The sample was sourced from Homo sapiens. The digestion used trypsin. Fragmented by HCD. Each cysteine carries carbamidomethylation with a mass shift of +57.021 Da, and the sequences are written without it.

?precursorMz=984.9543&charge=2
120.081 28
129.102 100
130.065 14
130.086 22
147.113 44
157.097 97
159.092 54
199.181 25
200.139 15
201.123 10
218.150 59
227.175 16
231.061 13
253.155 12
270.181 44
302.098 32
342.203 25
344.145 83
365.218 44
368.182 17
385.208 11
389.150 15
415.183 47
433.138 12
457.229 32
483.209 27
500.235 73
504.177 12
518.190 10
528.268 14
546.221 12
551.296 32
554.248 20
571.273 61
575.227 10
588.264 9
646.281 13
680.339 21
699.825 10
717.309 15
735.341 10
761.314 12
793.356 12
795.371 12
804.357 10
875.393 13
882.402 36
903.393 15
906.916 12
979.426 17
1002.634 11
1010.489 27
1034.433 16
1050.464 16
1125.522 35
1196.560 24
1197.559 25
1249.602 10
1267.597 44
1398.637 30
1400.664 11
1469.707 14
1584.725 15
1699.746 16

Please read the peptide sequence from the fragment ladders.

The uncharged mass of the precursor at m/z 984.9543 (2+) is 1967.894 Da.

Take water plus a proton (19.018) as the start and read the y series from the C-terminus:
y1 147.113: +128.095 = K
y2 218.150: +71.037 = A
y3 365.218: +147.068 = F
y4 551.296: +186.078 = W
y5 680.339: +129.043 = E
y6 795.371: +115.032 = D
y7 882.402: +87.031 = S
y8 1010.489: +128.087 = K
y9 1125.522: +115.033 = D
y10 1196.560: +71.038 = A
y11 1267.597: +71.037 = A
y12 1398.637: +131.040 = M
What remains between the final y ion and the whole peptide (MH+)? 570.26 = a gap that this step does not resolve

The b series is read from the N-terminus and starts from a proton (1.007):
b? 157.097: +156.090 = a gap consistent with R, or G + V
b? 270.181: +113.084 = L/I
b? 385.208: +115.027 = D
b? 500.235: +115.027 = D
b? 571.273: +71.038 = A

What the steps support is <gap 156.090>LDDAMAADKSDEWFAK; they leave the rest open. L = Leu or Ile.

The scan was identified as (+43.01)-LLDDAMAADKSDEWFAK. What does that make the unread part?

The gap of 156.090 is (+43.01)-L, calculated 156.090.
Calculated mass 1967.893 Da; observed 1967.894 Da.

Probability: 0.99
Fragment ions: 120.081 is immonium F, 129.102 is a1, 130.086 is y1-NH3, 147.113 is y1, 157.097 is b1, 159.092 is immonium W, 200.139 is y2-H2O, 201.123 is y2-NH3, 218.150 is y2, 231.061 is internal DD, 270.181 is b2, 302.098 is internal DDA, 344.145 is internal LDD, 365.218 is y3, 385.208 is b3, 389.150 is internal DAMA, 415.183 is internal LDDA, 433.138 is internal DDAM, 500.235 is b4, 518.190 is internal SDEW, 551.296 is y4, 571.273 is b5, 680.339 is y5, 699.825 is y12++, 735.341 is y13++, 795.371 is y6, 882.402 is y7, 903.393 is b16-NH3++, 906.916 is y16++, 1010.489 is y8, 1125.522 is y9, 1196.560 is y10, 1197.559 is y10 M+1, 1267.597 is y11, 1398.637 is y12